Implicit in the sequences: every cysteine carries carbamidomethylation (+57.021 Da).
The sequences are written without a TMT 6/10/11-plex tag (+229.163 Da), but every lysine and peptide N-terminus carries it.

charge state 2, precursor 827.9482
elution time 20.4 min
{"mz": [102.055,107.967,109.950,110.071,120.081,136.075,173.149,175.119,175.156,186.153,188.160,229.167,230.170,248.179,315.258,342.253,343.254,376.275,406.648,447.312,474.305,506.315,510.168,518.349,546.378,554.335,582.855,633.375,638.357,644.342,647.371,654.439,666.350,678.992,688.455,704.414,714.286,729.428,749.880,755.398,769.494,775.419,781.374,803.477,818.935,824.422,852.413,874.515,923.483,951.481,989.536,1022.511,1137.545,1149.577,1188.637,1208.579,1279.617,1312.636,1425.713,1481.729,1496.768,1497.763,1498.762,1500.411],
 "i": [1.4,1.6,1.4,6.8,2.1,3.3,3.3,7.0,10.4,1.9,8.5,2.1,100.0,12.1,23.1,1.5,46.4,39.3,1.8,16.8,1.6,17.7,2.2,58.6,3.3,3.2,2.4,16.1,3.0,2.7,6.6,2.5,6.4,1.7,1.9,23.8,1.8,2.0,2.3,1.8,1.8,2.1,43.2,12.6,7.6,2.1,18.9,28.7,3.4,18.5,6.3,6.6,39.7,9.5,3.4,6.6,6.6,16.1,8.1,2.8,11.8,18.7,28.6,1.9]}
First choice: LYCDAVAN[+0.9840]AAK, probability 99%
Molecular formula: C67[13C]8H121N15[15N]2O22S
Monoisotopic mass: 1653.8802 Da
Precursor error: +1.0 ppm
Intensity explained: 77%
Cleavages seen: 10 of 10
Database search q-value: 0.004
Protein: Small ribosomal subunit protein uS2 (rpsB, A0A222EYU4)
Location: 213-223
Peak labels:
cleaved tag: 230.170
y3: 518.349
b1: 343.254
b4: 781.374
b8: 1137.545
y1: 376.275
y7: 874.515
y5: 704.414
a1: 315.258
b5: 852.413
b6: 951.481
b2: 506.315
y2: 447.312
y10: 1312.636
y4: 633.375
y6: 803.477
y9: 1149.577
precursor-H2O^2: 818.935
b7: 1022.511
b9: 1208.579
b10: 1279.617
b3: 666.350
y8: 989.536
a6: 923.483
Y immonium: 136.075
a3: 638.357
YCDA internal: 510.168

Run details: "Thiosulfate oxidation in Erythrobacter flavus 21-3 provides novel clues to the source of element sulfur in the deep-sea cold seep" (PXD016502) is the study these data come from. Sample origin: Qipengyuania flava. The study asks how the cold-seep bacterium Erythrobacter flavus 21-3, which lacks the Sox complex, oxidises thiosulfate and makes zero-valent sulfur. TMT proteomics compared cells grown in 2216E medium with or without 40 mM thiosulfate, harvested at 18 h and 36 h, in three biological replicates. Candidate genes were then tested with knockout mutants. The sample: strain: 21-3; genome: CP032228; material: cells; genotype: wild type; medium: 2216E marine broth in artificial seawater. Proteins were digested with trypsin. Note that the data were acquired on Q Exactive Plus with HCD fragmentation.